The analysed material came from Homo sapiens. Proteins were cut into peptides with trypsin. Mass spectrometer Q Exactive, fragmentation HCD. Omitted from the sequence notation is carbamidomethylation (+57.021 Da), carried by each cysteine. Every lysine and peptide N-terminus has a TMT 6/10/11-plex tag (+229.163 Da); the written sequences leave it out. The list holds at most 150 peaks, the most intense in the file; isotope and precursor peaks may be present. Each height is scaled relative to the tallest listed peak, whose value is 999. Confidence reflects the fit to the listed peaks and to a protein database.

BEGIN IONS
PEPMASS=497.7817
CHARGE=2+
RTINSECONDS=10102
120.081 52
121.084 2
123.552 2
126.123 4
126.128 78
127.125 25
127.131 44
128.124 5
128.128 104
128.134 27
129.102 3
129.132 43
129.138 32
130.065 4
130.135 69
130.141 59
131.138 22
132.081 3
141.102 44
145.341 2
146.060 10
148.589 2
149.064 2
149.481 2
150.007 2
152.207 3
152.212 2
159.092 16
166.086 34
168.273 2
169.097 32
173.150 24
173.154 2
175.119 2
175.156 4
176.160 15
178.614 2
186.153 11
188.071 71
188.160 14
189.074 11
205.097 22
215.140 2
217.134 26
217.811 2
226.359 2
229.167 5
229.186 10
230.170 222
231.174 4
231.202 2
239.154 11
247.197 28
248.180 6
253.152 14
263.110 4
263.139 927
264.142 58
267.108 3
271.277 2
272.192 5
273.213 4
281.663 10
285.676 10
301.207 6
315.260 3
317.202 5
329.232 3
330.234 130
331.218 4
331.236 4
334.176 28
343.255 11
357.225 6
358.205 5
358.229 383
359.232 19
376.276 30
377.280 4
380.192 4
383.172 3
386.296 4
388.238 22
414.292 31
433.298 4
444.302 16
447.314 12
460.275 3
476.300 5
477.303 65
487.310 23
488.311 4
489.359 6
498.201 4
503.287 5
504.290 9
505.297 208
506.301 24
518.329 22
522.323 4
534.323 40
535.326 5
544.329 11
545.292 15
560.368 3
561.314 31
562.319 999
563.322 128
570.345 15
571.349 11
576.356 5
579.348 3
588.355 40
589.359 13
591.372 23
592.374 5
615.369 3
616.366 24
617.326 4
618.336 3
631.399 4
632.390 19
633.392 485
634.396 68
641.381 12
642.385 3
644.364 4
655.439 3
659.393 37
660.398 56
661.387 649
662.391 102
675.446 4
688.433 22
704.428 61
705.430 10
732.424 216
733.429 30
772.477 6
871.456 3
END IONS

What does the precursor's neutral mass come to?
993.549 Da, calculated as (m/z − 1.00728) × 2.

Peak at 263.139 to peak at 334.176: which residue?
A gap of 71.037 fits alanine (A), residue mass 71.037.

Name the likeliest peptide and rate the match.
QFGVAPF
ID confidence: firm, 98%

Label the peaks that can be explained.
- b_3, 562.319
- y_2, 263.139
- b_4, 661.387
- a_4, 633.392
- b_1, 358.229
- whole tag, 230.170
- b_5, 732.424
- b_2, 505.297
- a_1, 330.234
- b_3+i, 563.322
- reporter, 128.128
- b_4+i, 662.391
- reporter, 126.128
- reporter, 130.135
- a_4+i, 634.396
- a_2, 477.303
- a_5, 704.428
- reporter, 130.141
- y_2+i, 264.142
- imm F, 120.081
- reporter, 127.131
- int. AP-28, 141.102
- reporter, 129.132
- a_3, 534.323
- y_1, 166.086
- int. AP, 169.097
- reporter, 129.138
- b_5+i, 733.429
- y_3, 334.176
- reporter, 128.134
- reporter, 127.125
- b_2+i, 506.301
- int. FG, 205.097
- reporter, 131.138
- b_1+i, 359.232
- b_3-17, 545.292
- a_5+i, 705.430
- reporter, 128.124
- a_3+i, 535.326
- a_1+i, 331.236
- reporter, 126.123
- whole tag+i, 231.174
- b_4-17, 644.364
- imm F+i, 121.084

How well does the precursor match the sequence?
The computed m/z is 497.7816; the error is therefore +0.2 ppm.

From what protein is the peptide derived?
Collagen alpha-3(VI) chain (COL6A3, P12111), residues 1361 to 1367.

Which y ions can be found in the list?
y1, y2 and y3.